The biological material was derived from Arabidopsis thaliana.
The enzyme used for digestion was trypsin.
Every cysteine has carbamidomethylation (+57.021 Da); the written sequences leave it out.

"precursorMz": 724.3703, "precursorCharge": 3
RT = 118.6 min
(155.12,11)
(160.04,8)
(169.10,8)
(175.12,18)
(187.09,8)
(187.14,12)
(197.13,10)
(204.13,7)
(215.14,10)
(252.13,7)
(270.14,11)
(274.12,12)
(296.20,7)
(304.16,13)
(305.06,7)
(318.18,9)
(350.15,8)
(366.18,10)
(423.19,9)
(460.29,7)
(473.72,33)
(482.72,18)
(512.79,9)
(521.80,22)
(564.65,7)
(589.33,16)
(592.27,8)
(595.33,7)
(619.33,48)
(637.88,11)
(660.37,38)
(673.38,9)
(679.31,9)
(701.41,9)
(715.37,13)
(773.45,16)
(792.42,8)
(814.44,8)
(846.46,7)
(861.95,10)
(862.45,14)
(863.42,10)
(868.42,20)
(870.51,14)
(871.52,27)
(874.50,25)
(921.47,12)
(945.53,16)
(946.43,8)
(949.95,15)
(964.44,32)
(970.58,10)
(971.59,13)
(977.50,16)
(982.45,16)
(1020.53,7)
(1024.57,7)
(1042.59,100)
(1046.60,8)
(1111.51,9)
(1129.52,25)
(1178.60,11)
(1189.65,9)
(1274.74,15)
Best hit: HLDPESTTTFPATLAELTAR, probability 0.99
Calculated mass: 2170.0906 Da; Precursor mass error: -0.7 ppm; Bonds covered: 12 of 19; Order not shown by the fragments: H1-D3, P4-E5, L17-A19
Peak assignments:
175.12  y1+
460.29  y4+
589.33  y5+
660.37  y6+
773.45  y7+
874.50  y8+
945.53  y9+
1042.59  y10+
521.80  y10++
1189.65  y11+
595.33  y11++
366.18  b3+
592.27  b5+
679.31  b6+
982.45  b9+
1129.52  b10+
1024.57  y10-H2O+
512.79  y10-H2O++
964.44  b9-H2O+
482.72  b9-H2O++
1111.51  b10-H2O+
169.10  internal PA
187.14  internal TL-CO
197.13  internal TL-H2O
215.14  internal TL
252.13  internal PAT-H2O
270.14  internal PAT